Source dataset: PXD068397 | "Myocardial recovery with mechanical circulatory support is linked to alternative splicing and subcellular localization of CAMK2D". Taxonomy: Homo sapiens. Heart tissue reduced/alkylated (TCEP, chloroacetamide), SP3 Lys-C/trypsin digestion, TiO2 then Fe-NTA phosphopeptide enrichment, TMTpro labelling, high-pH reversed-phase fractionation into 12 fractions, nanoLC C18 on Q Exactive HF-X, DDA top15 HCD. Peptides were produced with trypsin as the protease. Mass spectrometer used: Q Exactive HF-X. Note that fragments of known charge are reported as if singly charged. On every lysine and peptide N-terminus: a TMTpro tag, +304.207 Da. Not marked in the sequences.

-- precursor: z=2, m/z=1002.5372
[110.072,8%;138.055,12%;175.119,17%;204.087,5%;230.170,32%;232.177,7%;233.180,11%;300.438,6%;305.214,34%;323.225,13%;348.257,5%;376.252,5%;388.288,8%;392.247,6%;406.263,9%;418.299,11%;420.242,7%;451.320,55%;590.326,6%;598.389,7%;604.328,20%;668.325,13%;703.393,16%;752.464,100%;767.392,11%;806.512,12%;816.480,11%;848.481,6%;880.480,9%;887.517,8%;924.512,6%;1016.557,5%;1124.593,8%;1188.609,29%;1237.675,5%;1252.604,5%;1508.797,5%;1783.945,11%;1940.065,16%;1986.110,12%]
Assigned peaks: [(752.464, "y4"), (451.320, "y1"), (305.214, "whole tag"), (1188.609, "b9-CH4SO"), (604.328, "b3-CH4SO"), (703.393, "b4-CH4SO"), (668.325, "b3"), (816.480, "b5-CH4SO"), (767.392, "b4"), (406.263, "b1"), (880.480, "b5"), (887.517, "b6-CH4SO"), (1124.593, "y8"), (598.389, "y2"), (924.512, "y6"), (1016.557, "b7-CH4SO"), (1252.604, "b9"), (1237.675, "y9")]
Best match: TM[Oxidation]DVIAEGDPGFK - 0.99
Modifications: oxidation on M2; Molecular formula: C76[13C]14H144N16[15N]4O28S; Calculated mass: 2003.0531 Da; Error: +3.4 ppm; Bond coverage: 8 of 12; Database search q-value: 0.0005; From protein: Protein FAM114A2 (FAM114A2, Q9NRY5); Position in protein: 184-196; Organism: Homo sapiens